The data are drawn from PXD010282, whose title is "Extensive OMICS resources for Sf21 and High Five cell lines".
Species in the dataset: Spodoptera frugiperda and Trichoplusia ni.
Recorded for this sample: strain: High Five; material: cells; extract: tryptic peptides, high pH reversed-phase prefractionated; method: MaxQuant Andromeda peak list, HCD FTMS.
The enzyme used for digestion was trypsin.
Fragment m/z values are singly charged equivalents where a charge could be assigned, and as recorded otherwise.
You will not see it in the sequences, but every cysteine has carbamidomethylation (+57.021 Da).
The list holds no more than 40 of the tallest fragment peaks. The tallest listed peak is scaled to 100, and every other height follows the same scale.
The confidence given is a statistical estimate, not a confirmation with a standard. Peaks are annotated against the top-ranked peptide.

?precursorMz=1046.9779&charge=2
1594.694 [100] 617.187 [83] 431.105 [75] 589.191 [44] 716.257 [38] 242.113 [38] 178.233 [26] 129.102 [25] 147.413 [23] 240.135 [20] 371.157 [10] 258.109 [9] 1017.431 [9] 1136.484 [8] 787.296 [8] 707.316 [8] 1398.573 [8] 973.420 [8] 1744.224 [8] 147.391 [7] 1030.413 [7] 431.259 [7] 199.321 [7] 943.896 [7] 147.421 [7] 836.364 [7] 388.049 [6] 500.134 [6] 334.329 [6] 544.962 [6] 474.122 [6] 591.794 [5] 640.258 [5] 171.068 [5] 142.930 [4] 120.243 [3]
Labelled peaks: y6 = 707.316 | y7 +E = 836.364 | y8 +H = 973.420 | y9 +Y = 1136.484 | y11 +FD = 1398.573 | y13 +PV = 1594.694 | b2 +(+42.01)-AQ = 242.113 | b3 +E = 371.157 | y1-H2O = 129.102
Peptide call: (+42.01)-AQEKPVFDYHEESQSEK, 99%
PTMs: acetylation on the N-terminus
Error: +1.3 ppm
Backbone bonds with an ion: 8 of 16
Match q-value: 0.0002
Precursor neutral mass: 2091.941 Da
Order not shown by the fragments: A1-Q2, P5-V6, F7-D8, E12-K17